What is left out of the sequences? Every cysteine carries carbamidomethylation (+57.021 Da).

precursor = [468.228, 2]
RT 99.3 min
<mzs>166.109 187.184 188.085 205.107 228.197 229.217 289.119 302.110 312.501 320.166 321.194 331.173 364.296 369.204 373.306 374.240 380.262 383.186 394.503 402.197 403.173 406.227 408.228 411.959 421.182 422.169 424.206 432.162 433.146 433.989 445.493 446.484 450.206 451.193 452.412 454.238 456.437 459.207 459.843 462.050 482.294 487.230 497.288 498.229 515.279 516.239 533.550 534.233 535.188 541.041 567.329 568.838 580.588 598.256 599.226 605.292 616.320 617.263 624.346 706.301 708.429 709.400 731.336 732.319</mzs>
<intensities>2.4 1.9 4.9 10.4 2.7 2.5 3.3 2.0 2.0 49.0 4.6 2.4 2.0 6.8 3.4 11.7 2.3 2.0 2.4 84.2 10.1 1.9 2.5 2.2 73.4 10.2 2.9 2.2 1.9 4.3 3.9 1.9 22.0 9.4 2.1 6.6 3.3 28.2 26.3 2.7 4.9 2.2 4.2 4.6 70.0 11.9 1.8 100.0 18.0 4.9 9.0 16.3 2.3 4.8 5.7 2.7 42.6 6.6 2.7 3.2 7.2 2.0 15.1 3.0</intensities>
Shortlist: {"SSNILTDW": "98%"}
Mods: none | Elemental formula: C41H62N10O15 | Calculated mass: 934.4396 Da | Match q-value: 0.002 | Source protein: Beta-galactosidase (GLB1, P16278) | Residues: 502-509 | Taxon: Homo sapiens | Neutral mass: 934.441 Da | Order taken from the database: S1-N3
Interpreted peaks: b3 (289.119); y2-H2O (302.110); b4 (402.197); y3-H2O (403.173); y3 (421.182); parent-H2O++ (459.207); b5-H2O (497.288); b5 (515.279); y4-H2O (516.239); b6 (616.320); b7 (731.336)

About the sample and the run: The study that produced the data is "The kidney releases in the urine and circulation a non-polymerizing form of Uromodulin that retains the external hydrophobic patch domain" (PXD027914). Organism(s): Homo sapiens. Immunoprecipitation with anti-THP+EHP antibody; urea denaturation, TCEP reduction, chloroacetamide alkylation, PNGase F deglycosylation, trypsin/LysC or chymotrypsin digestion, C18 cleanup; Orbitrap Fusion Lumos (CID or EThcD) or Exploris 480 with FAIMS. The digesting enzyme was chymotrypsin. Fragmentation mode: CID.